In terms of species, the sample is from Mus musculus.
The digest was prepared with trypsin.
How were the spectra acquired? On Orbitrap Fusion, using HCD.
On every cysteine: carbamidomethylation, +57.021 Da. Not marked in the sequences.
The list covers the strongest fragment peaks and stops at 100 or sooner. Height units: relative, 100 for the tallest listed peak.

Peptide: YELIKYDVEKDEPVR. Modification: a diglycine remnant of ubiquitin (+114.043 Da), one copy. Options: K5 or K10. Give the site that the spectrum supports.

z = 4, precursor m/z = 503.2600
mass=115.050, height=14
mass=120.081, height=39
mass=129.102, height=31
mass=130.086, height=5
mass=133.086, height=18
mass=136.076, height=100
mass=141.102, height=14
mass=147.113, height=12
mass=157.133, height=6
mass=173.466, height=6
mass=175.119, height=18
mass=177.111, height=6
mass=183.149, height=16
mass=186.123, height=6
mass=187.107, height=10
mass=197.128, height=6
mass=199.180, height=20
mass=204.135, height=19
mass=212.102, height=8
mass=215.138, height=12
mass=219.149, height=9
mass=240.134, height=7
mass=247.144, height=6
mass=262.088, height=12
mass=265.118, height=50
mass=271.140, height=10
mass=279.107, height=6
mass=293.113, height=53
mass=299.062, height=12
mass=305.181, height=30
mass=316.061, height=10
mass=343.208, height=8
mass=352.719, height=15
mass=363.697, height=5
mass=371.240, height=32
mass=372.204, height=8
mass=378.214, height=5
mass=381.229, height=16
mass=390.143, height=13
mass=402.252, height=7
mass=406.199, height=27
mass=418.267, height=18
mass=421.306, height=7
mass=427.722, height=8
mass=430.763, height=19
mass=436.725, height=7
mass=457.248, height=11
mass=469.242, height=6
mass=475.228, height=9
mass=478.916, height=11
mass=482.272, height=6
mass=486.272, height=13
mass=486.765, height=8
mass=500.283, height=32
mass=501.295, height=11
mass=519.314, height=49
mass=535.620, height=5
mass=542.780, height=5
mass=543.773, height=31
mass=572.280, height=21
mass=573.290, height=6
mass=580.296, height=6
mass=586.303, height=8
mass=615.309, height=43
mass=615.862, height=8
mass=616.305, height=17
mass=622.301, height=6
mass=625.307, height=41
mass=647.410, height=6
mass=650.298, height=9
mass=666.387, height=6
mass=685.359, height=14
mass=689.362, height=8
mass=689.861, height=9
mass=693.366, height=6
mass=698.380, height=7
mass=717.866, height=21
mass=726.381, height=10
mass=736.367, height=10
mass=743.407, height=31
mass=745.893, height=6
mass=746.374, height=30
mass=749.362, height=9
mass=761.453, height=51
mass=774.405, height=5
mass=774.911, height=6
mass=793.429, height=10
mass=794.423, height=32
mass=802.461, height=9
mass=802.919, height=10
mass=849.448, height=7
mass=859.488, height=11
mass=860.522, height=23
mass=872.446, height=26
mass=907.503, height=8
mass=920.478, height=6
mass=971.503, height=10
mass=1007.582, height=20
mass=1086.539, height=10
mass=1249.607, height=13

For y9^2+ at 543.773, y10^2+ at 625.307 and y6 at 743.407, K5 gives a match and placement on K10 gives none. The peptide is YELIK[GG]YDVEKDEPVR; the site is K5.

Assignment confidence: near certain
Ions assigned: y1 +R 175.119 | y3 +PV 371.240 | y3^2+ 186.123 | y4 +E 500.283 | y5 +D 615.309 | y6 +K 743.407 | y6^2+ 372.204 | y7 +E 872.446 | y7^2+ 436.725 | y8 +V 971.503 | y9 +D 1086.539 | y9^2+ 543.773 | y10 +Y 1249.607 | y10^2+ 625.307 | y11^2+ +K[GG] 746.374 | y12^2+ +I 802.919 | y12^3+ 535.620 | b2 +YE 293.113 | b3 +L 406.199 | y4-H2O 482.272 | y6-NH3 726.381 | y6-NH3^2+ 363.697 | y7-H2O^2+ 427.722 | y10-H2O^2+ 616.305 | b10-H2O^2+ 689.362 | a2 265.118 | internal-PV 197.128 | Y immonium 136.076 | b10-H2O^2+ 13C 689.861